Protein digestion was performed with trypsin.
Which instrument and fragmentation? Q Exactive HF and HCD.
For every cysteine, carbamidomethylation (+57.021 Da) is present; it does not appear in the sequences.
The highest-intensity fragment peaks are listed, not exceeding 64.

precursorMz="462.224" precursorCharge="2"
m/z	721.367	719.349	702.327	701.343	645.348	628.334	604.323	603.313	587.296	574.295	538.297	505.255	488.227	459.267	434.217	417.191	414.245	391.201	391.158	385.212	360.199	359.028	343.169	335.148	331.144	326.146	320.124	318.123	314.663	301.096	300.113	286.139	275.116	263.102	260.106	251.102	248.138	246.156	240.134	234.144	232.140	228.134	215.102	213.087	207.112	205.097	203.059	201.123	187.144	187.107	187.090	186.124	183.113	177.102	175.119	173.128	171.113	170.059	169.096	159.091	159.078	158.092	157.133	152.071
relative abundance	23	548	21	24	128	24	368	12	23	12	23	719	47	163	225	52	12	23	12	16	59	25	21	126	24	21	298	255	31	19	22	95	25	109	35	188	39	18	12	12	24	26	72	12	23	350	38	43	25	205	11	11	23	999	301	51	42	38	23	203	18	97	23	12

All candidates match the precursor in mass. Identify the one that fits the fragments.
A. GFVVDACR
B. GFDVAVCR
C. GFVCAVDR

B fits best.

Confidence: 0.99
Fragment ions:
y1 175.119
y2 335.148
y3 434.217
y4 505.255
y5 604.323
y6 719.349
b2 205.097
b3 320.124
y1-17 158.092
y2-17 318.123
y3-17 417.191
y4-17 488.227
y5-17 587.296
y6-18 701.343
y6-17 702.327
a2 177.102
int(VA) 171.113
int(DV-28) 187.107
int(DV) 215.102
int(VC) 260.106
int(FD) 263.102
int(DVA) 286.139
int(AVC) 331.144